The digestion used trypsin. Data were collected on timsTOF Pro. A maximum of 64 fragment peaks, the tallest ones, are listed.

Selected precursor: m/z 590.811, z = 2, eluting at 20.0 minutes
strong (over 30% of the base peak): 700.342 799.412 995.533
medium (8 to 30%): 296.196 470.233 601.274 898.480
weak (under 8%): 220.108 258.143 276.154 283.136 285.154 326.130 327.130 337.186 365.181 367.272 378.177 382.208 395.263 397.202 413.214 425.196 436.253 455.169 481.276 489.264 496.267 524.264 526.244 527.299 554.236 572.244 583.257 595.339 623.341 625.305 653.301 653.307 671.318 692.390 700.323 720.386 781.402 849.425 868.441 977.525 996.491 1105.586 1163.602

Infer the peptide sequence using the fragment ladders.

At charge 2+, a precursor m/z of 590.811 gives a neutral mass of 1179.607 Da.

y ladder, read from the C-terminal end, beginning with water plus a proton (19.018):
y2 276.154: +257.136 = a gap that could be A + W, or E + K, or R + T
y3 413.214: +137.060 = H
y4 470.233: +57.019 = G
y5 601.274: +131.041 = M
y6 700.342: +99.068 = V
y7 799.412: +99.070 = V
y8 898.480: +99.068 = V
y9 995.533: +97.053 = P
Whole peptide (MH+) minus the last y ion: 185.08 = a gap that could be A + N, or G + Q

The b-ion series, read from the N-terminus, with a start of 1.007 (one proton):
b(n) 283.136: +282.129 = a gap that this step does not resolve
b(n) 382.208: +99.072 = V
b(n) 481.276: +99.068 = V

Sequence with mass gaps: {185.08}PVVVMGH{257.136}.

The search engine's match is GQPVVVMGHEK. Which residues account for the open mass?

185.08: GQ, 185.080 by calculation
257.136: EK, 257.138 by calculation
The peptide's calculated mass is 1179.607 Da.

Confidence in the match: near certain
Assigned peaks: 995.533 -> y9, 799.412 -> y7, 700.342 -> y6, 601.274 -> y5, 470.233 -> y4, 898.480 -> y8, 296.196 -> internal-PVV, 1105.586 -> y10-H2O, 413.214 -> y3, 276.154 -> y2, 455.169 -> internal-MGHE, 395.263 -> internal-PVVV, 258.143 -> y2-H2O, 425.196 -> internal-VMGH, 781.402 -> y7-H2O, 326.130 -> internal-MGH, 365.181 -> b4-NH3, 977.525 -> y9-H2O, 481.276 -> b5, 283.136 -> b3, 489.264 -> y9-H2O^2, 382.208 -> b4